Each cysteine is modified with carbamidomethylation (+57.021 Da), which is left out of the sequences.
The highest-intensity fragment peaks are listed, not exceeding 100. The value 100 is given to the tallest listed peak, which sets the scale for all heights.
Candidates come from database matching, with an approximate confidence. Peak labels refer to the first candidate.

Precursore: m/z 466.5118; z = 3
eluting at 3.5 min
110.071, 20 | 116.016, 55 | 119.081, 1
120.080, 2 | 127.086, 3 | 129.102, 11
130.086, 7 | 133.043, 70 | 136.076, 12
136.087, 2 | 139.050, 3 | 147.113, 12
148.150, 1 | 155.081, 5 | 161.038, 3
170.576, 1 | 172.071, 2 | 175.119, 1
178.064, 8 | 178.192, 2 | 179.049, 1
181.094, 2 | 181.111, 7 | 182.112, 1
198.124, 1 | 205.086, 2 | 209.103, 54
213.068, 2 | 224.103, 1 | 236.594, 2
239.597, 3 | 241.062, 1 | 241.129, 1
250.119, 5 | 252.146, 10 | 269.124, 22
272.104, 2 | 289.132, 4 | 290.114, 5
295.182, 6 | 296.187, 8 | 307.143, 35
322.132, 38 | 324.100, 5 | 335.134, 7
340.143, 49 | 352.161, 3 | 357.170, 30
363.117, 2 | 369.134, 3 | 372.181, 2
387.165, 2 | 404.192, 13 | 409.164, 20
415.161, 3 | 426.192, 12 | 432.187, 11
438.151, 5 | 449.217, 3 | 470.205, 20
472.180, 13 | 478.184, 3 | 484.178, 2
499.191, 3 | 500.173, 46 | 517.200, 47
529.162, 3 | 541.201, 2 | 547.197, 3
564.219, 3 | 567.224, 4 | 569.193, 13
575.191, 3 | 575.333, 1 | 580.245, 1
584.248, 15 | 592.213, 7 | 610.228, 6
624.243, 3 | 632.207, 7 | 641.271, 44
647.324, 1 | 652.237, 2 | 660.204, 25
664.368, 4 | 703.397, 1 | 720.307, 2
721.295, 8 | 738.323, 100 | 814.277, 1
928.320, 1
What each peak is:
- 147.11: y1 +K
- 307.14: y2 +C
- 470.21: y3 +Y
- 584.25: y4 +N
- 641.27: y5 +G
- 738.32: y6 +P
- 209.10: b2 +HA
- 340.14: b3 +M
- 170.58: b3++
- 500.17: b4 +C
- 660.20: b5 +C
- 814.28: b7 +PG
- 928.32: b8 +N
- 129.10: y1-H2O
- 130.09: y1-NH3
- 289.13: y2-H2O
- 290.11: y2-NH3
- 567.22: y4-NH3
- 624.24: y5-NH3
- 721.30: y6-NH3
- 322.13: b3-H2O
- 472.18: a4
- 632.21: a5
- 127.09: int. PG-CO
- 155.08: int. PG
- 172.07: int. GN
- 269.12: int. PGN
- 324.10: int. YC
- 335.13: int. GNY
- 363.12: int. AMC
- 432.19: int. PGNY
- 110.07: immonium H
- 133.04: immonium C(cam)
- 136.08: immonium Y
Peptide: HAMCCPGNYCK [confident]
Mass error: -0.6 ppm
Bond coverage: 9 of 10
Observed mass: 1396.514 Da

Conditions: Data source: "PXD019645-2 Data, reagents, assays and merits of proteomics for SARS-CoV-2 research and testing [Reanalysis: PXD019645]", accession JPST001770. The digest was prepared with trypsin. Instrument | Orbitrap Fusion Lumos.